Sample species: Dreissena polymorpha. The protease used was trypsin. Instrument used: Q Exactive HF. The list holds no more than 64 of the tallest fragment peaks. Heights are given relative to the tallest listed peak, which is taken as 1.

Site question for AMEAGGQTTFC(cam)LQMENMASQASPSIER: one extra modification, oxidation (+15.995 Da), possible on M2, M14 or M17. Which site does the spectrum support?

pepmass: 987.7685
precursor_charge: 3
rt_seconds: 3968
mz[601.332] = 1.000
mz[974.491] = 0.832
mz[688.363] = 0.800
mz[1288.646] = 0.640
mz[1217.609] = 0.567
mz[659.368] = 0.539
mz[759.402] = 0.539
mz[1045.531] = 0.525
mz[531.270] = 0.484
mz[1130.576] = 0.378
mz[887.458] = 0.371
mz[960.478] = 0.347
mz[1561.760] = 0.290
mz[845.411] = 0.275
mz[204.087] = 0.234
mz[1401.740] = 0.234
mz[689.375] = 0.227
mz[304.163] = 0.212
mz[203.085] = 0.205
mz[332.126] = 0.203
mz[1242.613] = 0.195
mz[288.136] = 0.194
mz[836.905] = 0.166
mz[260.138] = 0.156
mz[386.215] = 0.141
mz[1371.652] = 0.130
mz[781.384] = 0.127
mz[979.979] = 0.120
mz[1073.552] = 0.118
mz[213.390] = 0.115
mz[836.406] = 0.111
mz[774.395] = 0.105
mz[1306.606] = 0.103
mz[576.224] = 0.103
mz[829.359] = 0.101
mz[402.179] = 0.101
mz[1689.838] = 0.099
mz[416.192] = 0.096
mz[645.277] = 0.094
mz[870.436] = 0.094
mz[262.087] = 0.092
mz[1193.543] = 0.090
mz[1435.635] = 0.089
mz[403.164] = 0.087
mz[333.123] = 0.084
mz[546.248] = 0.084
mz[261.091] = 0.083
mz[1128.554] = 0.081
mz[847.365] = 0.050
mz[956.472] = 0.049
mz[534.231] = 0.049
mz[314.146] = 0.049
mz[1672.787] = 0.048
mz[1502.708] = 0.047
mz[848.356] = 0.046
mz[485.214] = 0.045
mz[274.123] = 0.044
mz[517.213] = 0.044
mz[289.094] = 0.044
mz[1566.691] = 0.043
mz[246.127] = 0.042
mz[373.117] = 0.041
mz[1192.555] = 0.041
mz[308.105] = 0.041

The assignment to M17 agrees with y11+ at 1192.555 and y13+ at 1435.635, while the assignment to M14 does not. On the basis of b2+ at 203.085, b3+ at 332.126 and y12+ at 1306.606, the site that fits is M17, not M2. The site is M17, that is, AMEAGGQTTFC(cam)LQMENM(ox)ASQASPSIER.

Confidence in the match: very strong
Peak assignments: {"b2+": 203.085, "int(C(cam)L-CO)": 246.127, "int(ME)": 261.091, "int(NM(ox))": 262.087, "int(C(cam)L)": 274.123, "y2+": 304.163, "int(FC(cam))": 308.105, "int(AGGQ)": 314.146, "b3+": 332.126, "int(NM(ox)A)": 333.123, "int(C(cam)LQ)": 402.179, "b4+": 403.164, "b6+": 517.213, "y5+": 601.332, "y6+": 688.363, "y7+": 759.402, "b9-H2O+": 829.359, "b9+": 847.365, "y8-NH3+": 870.436, "y8+": 887.458, "y9-H2O+": 956.472, "y9+": 974.491, "y10+": 1045.531, "y11+": 1192.555, "y12-CH4SO+": 1242.613, "y12+": 1306.606, "y13-CH4SO+": 1371.652, "y13+": 1435.635, "y14+": 1566.691}